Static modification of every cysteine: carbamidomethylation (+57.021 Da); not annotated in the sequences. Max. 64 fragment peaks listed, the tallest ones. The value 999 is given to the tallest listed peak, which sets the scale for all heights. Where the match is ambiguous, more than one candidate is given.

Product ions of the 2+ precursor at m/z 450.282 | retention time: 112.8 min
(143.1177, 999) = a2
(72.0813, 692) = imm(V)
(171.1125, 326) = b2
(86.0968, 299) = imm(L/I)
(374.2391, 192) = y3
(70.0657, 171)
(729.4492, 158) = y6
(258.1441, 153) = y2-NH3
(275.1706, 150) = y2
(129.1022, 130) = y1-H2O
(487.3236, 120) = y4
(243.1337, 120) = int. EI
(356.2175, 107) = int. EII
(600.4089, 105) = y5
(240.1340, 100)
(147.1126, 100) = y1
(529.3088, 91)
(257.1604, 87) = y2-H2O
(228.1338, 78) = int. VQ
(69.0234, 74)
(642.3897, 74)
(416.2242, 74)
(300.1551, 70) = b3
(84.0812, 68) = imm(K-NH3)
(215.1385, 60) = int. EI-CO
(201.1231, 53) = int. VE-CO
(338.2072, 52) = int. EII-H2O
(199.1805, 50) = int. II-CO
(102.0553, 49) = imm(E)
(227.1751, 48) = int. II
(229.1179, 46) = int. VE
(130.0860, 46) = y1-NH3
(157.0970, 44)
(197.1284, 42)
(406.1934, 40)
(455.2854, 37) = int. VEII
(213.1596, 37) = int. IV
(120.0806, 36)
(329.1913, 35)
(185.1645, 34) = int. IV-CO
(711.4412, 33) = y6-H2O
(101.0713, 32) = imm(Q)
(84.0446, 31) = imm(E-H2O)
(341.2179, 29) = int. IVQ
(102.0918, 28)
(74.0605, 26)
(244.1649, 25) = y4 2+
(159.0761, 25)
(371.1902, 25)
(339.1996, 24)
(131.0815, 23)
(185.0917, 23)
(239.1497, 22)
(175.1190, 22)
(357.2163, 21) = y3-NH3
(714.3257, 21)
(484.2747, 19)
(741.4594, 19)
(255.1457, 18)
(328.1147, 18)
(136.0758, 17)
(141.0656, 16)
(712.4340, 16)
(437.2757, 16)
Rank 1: AVEIIVQK
Est. probability: 99%
Formula: C41H74N10O12 | Calculated mass: 898.5488 Da | Matched intensity: 80% | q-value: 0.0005 | Measured neutral mass: 898.549 Da
Probable co-eluting peptide: GTVLLSGPR, 2+, precursor 450.27. Ions: b2 (159.08), y1 (175.12), y3 (329.19), y4 (416.22), y5 (529.31), y6 (642.39), y7 (741.46)

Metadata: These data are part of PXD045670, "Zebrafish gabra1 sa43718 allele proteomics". Sampled organism(s): Danio rerio. The sample: material: whole brain homogenate. Peptides were produced with trypsin as the protease. Which instrument? Q Exactive.